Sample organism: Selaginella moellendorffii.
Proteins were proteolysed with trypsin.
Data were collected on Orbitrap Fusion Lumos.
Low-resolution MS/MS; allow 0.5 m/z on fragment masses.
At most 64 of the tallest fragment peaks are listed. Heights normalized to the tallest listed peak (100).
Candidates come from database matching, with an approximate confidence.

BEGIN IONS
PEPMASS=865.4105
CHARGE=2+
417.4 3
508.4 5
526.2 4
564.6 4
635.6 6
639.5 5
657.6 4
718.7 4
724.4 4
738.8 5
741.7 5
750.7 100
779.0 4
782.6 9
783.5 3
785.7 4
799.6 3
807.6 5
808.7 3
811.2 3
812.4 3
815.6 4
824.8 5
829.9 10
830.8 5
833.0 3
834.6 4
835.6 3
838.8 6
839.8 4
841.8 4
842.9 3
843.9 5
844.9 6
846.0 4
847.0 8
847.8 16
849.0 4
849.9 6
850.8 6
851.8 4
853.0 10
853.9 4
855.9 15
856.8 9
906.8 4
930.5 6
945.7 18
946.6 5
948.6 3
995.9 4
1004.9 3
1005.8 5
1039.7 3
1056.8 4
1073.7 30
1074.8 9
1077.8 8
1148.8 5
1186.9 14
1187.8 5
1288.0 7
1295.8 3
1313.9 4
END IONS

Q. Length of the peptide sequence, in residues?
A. 14 residues in total.

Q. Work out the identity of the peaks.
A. y3 (417.4) | y4 (564.6) | y5 (635.6) | b6-H2O (639.5) | b6 (657.6) | y12++ (750.7) | y6 (782.6) | y6 isotope (783.5) | b8-H2O (930.5) | y7 (945.7) | y7 isotope (946.6) | b8 (948.6) | y8-NH3 (1056.8) | y8 (1073.7) | y8 isotope (1074.8) | y9 (1186.9) | y9 isotope (1187.8) | b11-H2O (1295.8)

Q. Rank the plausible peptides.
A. ETPSEIQYM[Oxidation]AFEIR (very strong, 99%)

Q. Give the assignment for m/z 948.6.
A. You are looking at b8 at m/z 948.6, which corresponds to the first 8 residues (ETPSEIQY), charge 1+.

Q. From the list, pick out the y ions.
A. y3, y4, y5, y6, y7, y8, y9 and y12.